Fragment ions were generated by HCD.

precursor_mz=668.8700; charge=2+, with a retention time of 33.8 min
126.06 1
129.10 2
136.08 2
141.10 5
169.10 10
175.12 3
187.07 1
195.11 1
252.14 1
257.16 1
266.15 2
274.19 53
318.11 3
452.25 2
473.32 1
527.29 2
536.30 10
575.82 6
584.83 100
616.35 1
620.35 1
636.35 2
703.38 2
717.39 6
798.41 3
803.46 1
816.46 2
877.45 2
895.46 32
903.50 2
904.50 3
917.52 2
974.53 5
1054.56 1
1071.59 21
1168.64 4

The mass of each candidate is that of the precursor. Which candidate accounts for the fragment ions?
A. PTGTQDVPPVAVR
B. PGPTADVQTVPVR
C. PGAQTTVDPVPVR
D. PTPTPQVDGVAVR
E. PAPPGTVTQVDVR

Best fit: E
Matching b and y ions: 3 for A, 4 for B, 3 for C, 4 for D and 14 for E.

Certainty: very strong, 99%
Ions assigned:
m/z 141.10: a2
m/z 169.10: b2
m/z 175.12: y1
m/z 195.11: internal PP
m/z 252.14: internal PPG
m/z 257.16: y2-NH3
m/z 266.15: b3
m/z 274.19: y2
m/z 452.25: internal PPGTV
m/z 527.29: y10-H2O^2
m/z 536.30: y10^2
m/z 575.82: y11-H2O^2
m/z 584.83: y11^2
m/z 616.35: y5
m/z 620.35: b7
m/z 703.38: b8-H2O
m/z 717.39: y6
m/z 816.46: y7
m/z 917.52: y8
m/z 974.53: y9
m/z 1054.56: y10-NH3
m/z 1071.59: y10
m/z 1168.64: y11